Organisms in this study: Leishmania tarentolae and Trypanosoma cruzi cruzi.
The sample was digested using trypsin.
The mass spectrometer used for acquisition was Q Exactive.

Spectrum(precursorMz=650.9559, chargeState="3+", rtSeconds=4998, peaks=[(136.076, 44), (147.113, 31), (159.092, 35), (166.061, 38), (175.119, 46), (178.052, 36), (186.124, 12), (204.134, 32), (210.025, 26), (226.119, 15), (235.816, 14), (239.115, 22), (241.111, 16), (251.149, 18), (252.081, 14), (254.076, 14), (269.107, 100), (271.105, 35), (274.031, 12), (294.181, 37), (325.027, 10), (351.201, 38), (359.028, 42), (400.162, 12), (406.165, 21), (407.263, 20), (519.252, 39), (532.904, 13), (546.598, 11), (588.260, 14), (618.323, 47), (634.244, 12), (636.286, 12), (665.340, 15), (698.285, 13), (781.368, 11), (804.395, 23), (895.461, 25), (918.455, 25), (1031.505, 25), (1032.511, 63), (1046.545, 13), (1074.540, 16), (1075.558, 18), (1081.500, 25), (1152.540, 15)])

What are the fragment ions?
175.119 (y1), 519.252 (y4), 618.323 (y5), 804.395 (y6), 918.455 (y7), 1081.500 (y8), 1152.540 (y9), 239.115 (b2), 400.162 (b6 2+), 634.244 (b5-H2O), 136.076 (immonium Y), 159.092 (immonium W)

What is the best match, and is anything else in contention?
HTM[Oxidation]EHFAYNWVQTDR (0.99)

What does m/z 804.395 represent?
The identity of the m/z 804.395 peak is y6: the last 6 residues (WVQTDR), charge 1+.

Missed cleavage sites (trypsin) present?
None present.